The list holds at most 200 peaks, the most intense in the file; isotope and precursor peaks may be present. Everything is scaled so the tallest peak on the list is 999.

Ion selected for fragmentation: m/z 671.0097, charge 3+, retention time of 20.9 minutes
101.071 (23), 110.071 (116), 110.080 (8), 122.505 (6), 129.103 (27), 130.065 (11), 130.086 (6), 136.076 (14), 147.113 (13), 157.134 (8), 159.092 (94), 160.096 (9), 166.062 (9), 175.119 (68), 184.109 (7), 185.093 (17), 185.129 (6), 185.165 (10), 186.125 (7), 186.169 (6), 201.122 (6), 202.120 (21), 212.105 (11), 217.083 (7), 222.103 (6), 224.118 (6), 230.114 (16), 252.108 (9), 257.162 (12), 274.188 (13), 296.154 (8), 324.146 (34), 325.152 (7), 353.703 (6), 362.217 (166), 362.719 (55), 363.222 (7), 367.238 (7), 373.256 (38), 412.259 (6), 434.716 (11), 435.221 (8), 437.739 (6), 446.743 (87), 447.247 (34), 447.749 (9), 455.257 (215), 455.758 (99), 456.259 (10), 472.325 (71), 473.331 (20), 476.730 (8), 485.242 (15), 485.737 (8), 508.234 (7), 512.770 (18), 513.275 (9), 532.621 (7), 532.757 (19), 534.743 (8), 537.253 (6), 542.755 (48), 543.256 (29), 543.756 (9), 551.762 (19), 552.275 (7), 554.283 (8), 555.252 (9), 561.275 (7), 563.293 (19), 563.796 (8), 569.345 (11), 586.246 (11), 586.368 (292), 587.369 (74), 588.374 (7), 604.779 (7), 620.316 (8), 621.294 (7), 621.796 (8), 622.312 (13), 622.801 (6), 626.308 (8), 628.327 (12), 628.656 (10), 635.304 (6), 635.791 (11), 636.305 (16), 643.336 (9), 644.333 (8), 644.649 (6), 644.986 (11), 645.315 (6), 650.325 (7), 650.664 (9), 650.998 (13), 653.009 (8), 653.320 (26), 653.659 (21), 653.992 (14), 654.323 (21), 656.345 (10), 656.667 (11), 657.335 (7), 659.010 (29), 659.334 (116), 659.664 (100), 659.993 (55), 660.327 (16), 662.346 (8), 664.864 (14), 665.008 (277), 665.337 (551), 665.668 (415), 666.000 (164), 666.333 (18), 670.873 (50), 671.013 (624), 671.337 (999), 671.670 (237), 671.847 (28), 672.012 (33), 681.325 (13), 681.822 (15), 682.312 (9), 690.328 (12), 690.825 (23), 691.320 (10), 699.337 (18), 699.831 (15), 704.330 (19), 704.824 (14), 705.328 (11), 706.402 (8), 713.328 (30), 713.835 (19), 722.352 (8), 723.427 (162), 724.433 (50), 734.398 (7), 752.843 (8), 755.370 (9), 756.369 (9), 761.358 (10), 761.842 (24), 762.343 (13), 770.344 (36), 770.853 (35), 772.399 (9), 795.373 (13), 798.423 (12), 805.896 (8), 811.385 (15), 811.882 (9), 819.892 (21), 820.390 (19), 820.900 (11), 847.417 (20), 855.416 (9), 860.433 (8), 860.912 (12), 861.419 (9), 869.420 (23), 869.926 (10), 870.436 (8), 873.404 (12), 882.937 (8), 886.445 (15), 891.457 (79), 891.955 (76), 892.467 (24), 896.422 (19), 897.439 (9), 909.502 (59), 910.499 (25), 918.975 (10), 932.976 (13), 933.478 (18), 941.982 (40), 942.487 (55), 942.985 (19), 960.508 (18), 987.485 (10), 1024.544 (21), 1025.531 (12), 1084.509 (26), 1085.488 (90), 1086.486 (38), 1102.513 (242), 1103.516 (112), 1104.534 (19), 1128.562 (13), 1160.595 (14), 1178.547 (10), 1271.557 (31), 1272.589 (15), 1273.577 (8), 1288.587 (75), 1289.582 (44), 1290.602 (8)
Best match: QTGERVTNTDWHNVVVR [0.99]
Modifications: none; Monoisotopic mass: 2010.0031 Da; Precursor error: +2.1 ppm; Explained intensity: 67%; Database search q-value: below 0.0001; Source protein: Single-stranded DNA-binding protein (Celly_1026, F0RE93); Location: 44-60; Neutral mass: 2010.007 Da; Residues whose order the peaks leave open: G3-E4, R5-T7
Interpreted peaks:
- y1, 175.119
- y2, 274.188
- y3, 373.256
- y4, 472.325
- y5, 586.368
- y6, 723.427
- y6(2+), 362.217
- y7, 909.502
- y7(2+), 455.257
- y8(2+), 512.770
- y9(2+), 563.293
- y10(2+), 620.316
- y13(2+), 798.423
- y15(2+), 891.457
- y16(2+), 941.982
- y16(3+), 628.327
- b2, 230.114
- b7, 772.399
- b8, 886.445
- b9, 987.485
- b10, 1102.513
- b10(2+), 551.762
- b11, 1288.587
- b12(2+), 713.328
- b13(2+), 770.344
- b14(2+), 819.892
- b15(2+), 869.420
- y2-NH3, 257.162
- y5-NH3, 569.345
- y6-NH3, 706.402
- y6-NH3(2+), 353.703
- y7-NH3(2+), 446.743
- y15-NH3(2+), 882.937
- y16-H2O(2+), 932.976
- b2-H2O, 212.105
- b5-NH3, 555.252
- b7-NH3, 755.370
- b8-H2O(2+), 434.716
- b9-H2O(2+), 485.242
- b9-NH3(2+), 485.737
- b10-H2O, 1084.509
- b10-NH3, 1085.488
- b10-H2O(2+), 542.755
- b11-NH3, 1271.557
- b11-H2O(2+), 635.791
- b12-H2O(2+), 704.330
- b13-NH3(2+), 761.842
- b15-NH3(2+), 860.912
- a1, 101.071
- a2, 202.120
- prec-H2O(3+), 665.008
- prec-NH3(3+), 665.337
- prec(3+), 671.013
- int. VT, 201.122
- int. TD, 217.083
- int. HN, 252.108
- int. WH, 324.146
- int. NVVV, 412.259
- imm. H, 110.071
- imm. W, 159.092
- imm. W iso1, 160.096
- int. WH iso1, 325.152
- y6(2+) iso1, 362.719
- y6(2+) iso2, 363.222
- b8-H2O(2+) iso1, 435.221
- y7-NH3(2+) iso1, 447.247
- y7-NH3(2+) iso2, 447.749
- y7(2+) iso1, 455.758
- y7(2+) iso2, 456.259
- y4 iso1, 473.331
- y8(2+) iso1, 513.275
- b10-H2O(2+) iso1, 543.256
- b10-H2O(2+) iso2, 543.756
- y9(2+) iso1, 563.796
- y5 iso1, 587.369
- y5 iso2, 588.374
- y16(3+) iso1, 628.656
- prec-NH3(3+) iso1, 665.668
- prec-NH3(3+) iso2, 666.000
- prec-NH3(3+) iso3, 666.333
- b12(2+) iso1, 713.835
- y6 iso1, 724.433
- b7-NH3 iso1, 756.369
- b13-NH3(2+) iso1, 762.343
- b14(2+) iso1, 820.390
- b15-NH3(2+) iso1, 861.419
- b15(2+) iso1, 869.926
- y15(2+) iso1, 891.955
- y7 iso1, 910.499
- y16-H2O(2+) iso1, 933.478
- y16(2+) iso1, 942.487
- y16(2+) iso2, 942.985
- b10-NH3 iso1, 1086.486
- b10 iso1, 1103.516
- b11 iso1, 1289.582

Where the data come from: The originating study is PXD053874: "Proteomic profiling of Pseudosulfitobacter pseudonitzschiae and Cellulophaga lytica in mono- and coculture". The study covers Cellulophaga lytica and Pseudosulfitobacter pseudonitzschiae. Sample conditions: material: cells from agar colonies; medium: RMAR agar (1.2% agar). Enzymatic digestion was performed using trypsin. These are HCD spectra acquired on Orbitrap Exploris 480.